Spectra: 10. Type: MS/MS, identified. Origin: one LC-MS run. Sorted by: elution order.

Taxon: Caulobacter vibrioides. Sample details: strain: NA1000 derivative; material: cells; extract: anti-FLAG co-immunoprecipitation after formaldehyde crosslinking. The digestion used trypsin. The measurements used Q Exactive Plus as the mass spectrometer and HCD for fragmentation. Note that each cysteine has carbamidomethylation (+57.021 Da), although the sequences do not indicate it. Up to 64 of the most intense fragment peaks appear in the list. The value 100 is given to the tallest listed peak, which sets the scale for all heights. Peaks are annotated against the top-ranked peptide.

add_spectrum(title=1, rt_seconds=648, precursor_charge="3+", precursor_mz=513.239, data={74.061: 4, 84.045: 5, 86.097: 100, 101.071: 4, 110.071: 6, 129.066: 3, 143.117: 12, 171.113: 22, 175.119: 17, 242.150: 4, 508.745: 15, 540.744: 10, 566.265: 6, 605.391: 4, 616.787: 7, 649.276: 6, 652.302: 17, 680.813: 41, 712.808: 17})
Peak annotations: 175.12 y1, 540.74 y9(2+), 712.81 y13(2+), 171.11 b2, 242.15 b3, 508.75 y9-64(2+), 680.81 y13-64(2+), 143.12 a2, 101.07 internal-GA-28, 129.07 internal-GA, 74.06 imm(T), 86.10 imm(L/I)
Call: LGATDM[Oxidation]NGTTNRDR
ID confidence: 90%
Elemental formula: C58H100N22O25S
Matched intensity: 83%

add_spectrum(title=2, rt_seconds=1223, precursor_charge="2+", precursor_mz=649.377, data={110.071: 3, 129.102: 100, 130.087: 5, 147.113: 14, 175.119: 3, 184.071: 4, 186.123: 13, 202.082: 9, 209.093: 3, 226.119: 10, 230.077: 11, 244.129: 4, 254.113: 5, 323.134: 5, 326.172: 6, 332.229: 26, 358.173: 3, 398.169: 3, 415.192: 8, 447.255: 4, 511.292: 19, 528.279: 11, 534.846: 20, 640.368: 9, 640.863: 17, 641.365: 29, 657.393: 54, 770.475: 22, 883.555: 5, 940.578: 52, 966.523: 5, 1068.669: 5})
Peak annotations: 147.11 y1, 332.23 y3, 447.26 y4, 657.39 y6, 770.48 y7, 883.56 y8, 940.58 y9, 1068.67 y10, 534.85 y10(2+), 230.08 b2, 358.17 b3, 415.19 b4, 528.28 b5, 641.37 b6, 966.52 b9, 129.10 y1-18, 130.09 y1-17, 398.17 b4-17, 202.08 a2, 640.37 precursor-18(2+), 640.86 precursor-17(2+), 186.12 internal-KG, 244.13 internal-DK, 326.17 internal-PLD
Call: NDKGLLPLDGKK
ID confidence: 99%
Elemental formula: C57H100N16O18
Matched intensity: 89%

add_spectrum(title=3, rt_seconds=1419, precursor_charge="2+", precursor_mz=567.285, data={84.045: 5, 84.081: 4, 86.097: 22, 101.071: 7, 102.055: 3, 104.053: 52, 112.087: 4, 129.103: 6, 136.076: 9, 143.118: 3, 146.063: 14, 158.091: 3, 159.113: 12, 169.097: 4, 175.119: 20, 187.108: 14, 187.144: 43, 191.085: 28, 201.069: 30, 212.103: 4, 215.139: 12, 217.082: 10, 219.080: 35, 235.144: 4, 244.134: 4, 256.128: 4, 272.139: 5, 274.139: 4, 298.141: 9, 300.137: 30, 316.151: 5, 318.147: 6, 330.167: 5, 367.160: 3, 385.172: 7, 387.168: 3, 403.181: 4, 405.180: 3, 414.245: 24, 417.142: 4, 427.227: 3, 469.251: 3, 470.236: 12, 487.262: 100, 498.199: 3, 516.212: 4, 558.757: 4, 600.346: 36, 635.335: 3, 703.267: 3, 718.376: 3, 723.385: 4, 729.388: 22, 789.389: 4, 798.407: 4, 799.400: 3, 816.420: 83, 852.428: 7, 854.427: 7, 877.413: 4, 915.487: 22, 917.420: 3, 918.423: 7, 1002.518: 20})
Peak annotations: 175.12 y1, 487.26 y4, 600.35 y5, 729.39 y6, 816.42 y7, 915.49 y8, 1002.52 y9, 219.08 b2, 318.15 b3, 405.18 b4, 158.09 y1-17, 469.25 y4-18, 470.24 y4-17, 798.41 y7-18, 799.40 y7-17, 201.07 b2-18, 300.14 b3-18, 387.17 b4-18, 516.21 b5-18, 191.09 a2, 159.11 internal-SV-28, 169.10 internal-SV-18, 187.11 internal-SV, 217.08 internal-SE, 256.13 internal-SVS-18, 274.14 internal-SVS, 298.14 internal-VSE-18, 316.15 internal-VSE, 330.17 internal-SEI, 403.18 internal-SVSE, 84.05 imm(E-18), 86.10 imm(L/I), 102.06 imm(E), 104.05 imm(M), 112.09 imm(R-17)
Call: MSVSEIPTNR
ID confidence: 99%
Elemental formula: C46H80N14O17S
Matched intensity: 75%

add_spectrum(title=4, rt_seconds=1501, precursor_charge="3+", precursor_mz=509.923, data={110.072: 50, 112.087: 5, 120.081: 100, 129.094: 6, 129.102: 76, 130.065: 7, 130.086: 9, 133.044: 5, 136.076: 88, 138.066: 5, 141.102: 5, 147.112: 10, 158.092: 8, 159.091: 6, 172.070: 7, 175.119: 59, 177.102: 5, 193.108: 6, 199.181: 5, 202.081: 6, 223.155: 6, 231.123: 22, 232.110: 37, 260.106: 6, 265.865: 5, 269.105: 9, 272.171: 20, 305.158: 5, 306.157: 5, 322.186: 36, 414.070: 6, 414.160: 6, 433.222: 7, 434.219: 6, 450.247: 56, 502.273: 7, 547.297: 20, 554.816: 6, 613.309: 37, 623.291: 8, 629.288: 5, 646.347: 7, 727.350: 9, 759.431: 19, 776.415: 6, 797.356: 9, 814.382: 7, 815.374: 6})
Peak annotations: 175.12 y1, 322.19 y2, 450.25 y3, 613.31 y4, 727.35 y5, 814.38 y6, 158.09 y1-17, 305.16 y2-17, 433.22 y3-17, 797.36 y6-17, 202.08 internal-SN, 269.11 internal-HM, 110.07 imm(H), 112.09 imm(R-17), 120.08 imm(F), 136.08 imm(Y)
Call: IKHMGFSNYQFR
ID confidence: 98%
Elemental formula: C70H102N20O17S
Matched intensity: 58%

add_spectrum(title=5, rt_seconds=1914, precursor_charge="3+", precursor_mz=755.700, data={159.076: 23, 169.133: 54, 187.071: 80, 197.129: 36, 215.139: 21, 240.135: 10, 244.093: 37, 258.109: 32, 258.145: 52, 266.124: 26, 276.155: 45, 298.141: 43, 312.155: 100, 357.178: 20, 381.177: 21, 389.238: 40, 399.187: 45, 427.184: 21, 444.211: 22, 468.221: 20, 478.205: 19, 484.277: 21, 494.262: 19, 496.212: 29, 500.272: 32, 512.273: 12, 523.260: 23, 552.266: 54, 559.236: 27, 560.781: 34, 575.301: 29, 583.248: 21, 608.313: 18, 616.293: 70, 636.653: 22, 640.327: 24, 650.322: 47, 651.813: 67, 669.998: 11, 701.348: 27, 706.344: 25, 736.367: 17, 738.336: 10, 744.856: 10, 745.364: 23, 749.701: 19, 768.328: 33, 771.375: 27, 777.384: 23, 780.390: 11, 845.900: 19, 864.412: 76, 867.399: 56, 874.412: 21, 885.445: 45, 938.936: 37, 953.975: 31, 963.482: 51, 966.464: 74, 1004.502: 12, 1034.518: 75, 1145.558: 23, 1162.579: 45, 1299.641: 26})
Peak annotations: 276.16 y2, 389.24 y3, 575.30 y5, 706.34 y6, 777.38 y7, 864.41 y8, 963.48 y9, 1034.52 y10, 1162.58 y11, 1299.64 y12, 650.32 y12(2+), 885.45 y17(2+), 953.98 y18(2+), 1004.50 y19(2+), 670.00 y19(3+), 187.07 b2, 258.11 b3, 496.21 b5, 583.25 b6, 768.33 b8, 867.40 b9, 966.46 b10, 552.27 b11(2+), 616.29 b12(2+), 651.81 b13(2+), 701.35 b14(2+), 744.86 b15(2+), 845.90 b17(2+), 874.41 b18(2+), 938.94 b19(2+), 258.15 y2-18, 500.27 y4-18, 1145.56 y11-17, 478.21 b5-18, 771.38 b16-18(2+), 159.08 a2, 468.22 a5, 749.70 precursor-18(3+), 266.12 internal-HQ
Call: GEATHSGQVVHQAVSAMGEIEK
ID confidence: 99%
Elemental formula: C94H153N29O34S
Matched intensity: 68%

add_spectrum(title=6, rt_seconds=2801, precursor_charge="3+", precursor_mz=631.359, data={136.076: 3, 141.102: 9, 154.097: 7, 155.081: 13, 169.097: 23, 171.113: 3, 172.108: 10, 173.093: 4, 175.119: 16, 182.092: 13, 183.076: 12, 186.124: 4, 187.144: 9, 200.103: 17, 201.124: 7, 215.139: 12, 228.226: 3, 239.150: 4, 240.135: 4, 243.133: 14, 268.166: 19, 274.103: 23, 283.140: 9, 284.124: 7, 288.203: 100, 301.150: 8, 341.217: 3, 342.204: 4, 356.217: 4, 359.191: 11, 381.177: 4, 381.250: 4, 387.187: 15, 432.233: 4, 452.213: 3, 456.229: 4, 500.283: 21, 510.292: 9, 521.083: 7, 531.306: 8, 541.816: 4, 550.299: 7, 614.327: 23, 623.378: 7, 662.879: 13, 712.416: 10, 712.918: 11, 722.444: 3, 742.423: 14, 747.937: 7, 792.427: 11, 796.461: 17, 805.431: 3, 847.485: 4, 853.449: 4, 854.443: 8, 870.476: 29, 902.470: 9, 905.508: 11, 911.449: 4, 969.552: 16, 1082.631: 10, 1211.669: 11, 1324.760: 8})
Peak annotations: 175.12 y1, 288.20 y2, 500.28 y4, 614.33 y5, 742.42 y6, 870.48 y7, 969.55 y8, 1082.63 y9, 541.82 y9(2+), 1211.67 y10, 1324.76 y11, 662.88 y11(2+), 712.42 y12(2+), 747.94 y13(2+), 796.46 y14(2+), 531.31 y14(3+), 200.10 b2, 301.15 b3, 853.45 y7-17, 182.09 b2-18, 183.08 b2-17, 283.14 b3-18, 284.12 b3-17, 381.18 b4-17, 452.21 b5-17, 550.30 b6-18, 792.43 b8-18, 905.51 b9-18, 172.11 a2, 141.10 internal-PA-28, 155.08 internal-AT-18, 169.10 internal-PA, 171.11 internal-AV, 173.09 internal-AT, 215.14 internal-LE-28, 243.13 internal-LE, 268.17 internal-PAV, 341.22 internal-LVQ, 342.20 internal-VLE, 356.22 internal-LEL, 381.25 internal-PAVL, 510.29 internal-PAVLE, 623.38 internal-PAVLEL, 712.92 y12(2+) M+1
Call: QATPAVLELVQKNPDIR
ID confidence: 99%
Elemental formula: C83H142N24O26
Matched intensity: 81%

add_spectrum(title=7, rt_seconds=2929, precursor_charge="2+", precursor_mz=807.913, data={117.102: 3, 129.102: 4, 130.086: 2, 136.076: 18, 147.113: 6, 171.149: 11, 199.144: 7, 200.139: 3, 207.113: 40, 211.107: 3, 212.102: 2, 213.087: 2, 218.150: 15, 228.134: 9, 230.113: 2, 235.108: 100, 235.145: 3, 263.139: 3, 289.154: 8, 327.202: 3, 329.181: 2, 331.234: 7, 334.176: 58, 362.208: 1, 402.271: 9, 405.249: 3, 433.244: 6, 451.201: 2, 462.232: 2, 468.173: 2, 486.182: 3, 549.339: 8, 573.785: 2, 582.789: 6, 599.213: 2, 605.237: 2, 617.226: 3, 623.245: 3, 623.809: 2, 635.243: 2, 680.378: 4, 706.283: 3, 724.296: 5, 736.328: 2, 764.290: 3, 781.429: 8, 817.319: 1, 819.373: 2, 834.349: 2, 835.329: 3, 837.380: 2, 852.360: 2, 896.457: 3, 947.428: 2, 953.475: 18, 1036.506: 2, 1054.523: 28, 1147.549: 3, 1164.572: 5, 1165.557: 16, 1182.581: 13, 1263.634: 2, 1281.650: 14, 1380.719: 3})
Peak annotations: 147.11 y1, 218.15 y2, 331.23 y3, 402.27 y4, 549.34 y5, 680.38 y6, 781.43 y7, 896.46 y8, 953.48 y9, 1054.52 y10, 1182.58 y11, 1281.65 y12, 1380.72 y13, 235.11 b2, 334.18 b3, 433.24 b4, 129.10 y1-18, 130.09 y1-17, 200.14 y2-18, 1036.51 y10-18, 1164.57 y11-18, 1165.56 y11-17, 582.79 y11-18(2+), 1263.63 y12-18, 207.11 a2, 405.25 a4, 171.15 internal-VV-28, 199.14 internal-VV, 212.10 internal-QT-18, 228.13 internal-VQ, 230.11 internal-QT, 235.15 internal-YV-28, 263.14 internal-YV, 327.20 internal-VVQ, 329.18 internal-VQT, 362.21 internal-YVV, 451.20 internal-TMFA, 136.08 imm(Y)
Call: AYVVQTGDTMFAIAK
ID confidence: 99%
Elemental formula: C73H115N17O22S
Matched intensity: 87%

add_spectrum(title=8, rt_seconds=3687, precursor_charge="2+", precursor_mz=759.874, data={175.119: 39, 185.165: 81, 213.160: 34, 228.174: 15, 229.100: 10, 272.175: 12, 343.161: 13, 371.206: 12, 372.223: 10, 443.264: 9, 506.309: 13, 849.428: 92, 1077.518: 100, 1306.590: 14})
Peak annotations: 175.12 y1, 506.31 y4, 849.43 y7, 1077.52 y9, 1306.59 y12, 213.16 b2, 185.17 a2, 229.10 internal-PM, 343.16 internal-LGGD
Call: VLGGDPMPMDAIFR
ID confidence: 90%
Elemental formula: C67H107N17O19S2
Matched intensity: 87%

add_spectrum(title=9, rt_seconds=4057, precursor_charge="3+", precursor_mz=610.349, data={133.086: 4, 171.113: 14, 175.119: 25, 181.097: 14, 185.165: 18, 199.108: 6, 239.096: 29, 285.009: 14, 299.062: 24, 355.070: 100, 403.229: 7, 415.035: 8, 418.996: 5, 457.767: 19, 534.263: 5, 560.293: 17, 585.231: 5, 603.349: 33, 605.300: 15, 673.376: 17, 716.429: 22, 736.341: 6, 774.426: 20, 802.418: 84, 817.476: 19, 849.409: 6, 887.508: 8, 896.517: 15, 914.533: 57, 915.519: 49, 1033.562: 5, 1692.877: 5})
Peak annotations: 175.12 y1, 403.23 y3, 603.35 y5, 716.43 y6, 817.48 y7, 914.53 y8, 457.77 y8(2+), 560.29 b5, 673.38 b6, 802.42 b7, 896.52 y8-18, 774.43 a7, 171.11 internal-GL, 181.10 internal-PT-18, 199.11 internal-PT
Call: RQAFGLELPTLSILDR
ID confidence: 99%
Elemental formula: C82H137N23O24
Matched intensity: 55%

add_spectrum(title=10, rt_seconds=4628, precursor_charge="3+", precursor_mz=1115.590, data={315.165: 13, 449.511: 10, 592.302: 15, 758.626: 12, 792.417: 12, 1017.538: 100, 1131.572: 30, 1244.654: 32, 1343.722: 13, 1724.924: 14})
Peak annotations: 592.30 y5, 792.42 y7, 1131.57 y11, 1244.65 y12, 1343.72 y13, 1724.92 y17, 315.17 b3
Call: VTNVAGIDVYDVNFLGPVQVLNPGATVSQTTR
ID confidence: 90%
Elemental formula: C148H238N40O48
Matched intensity: 51%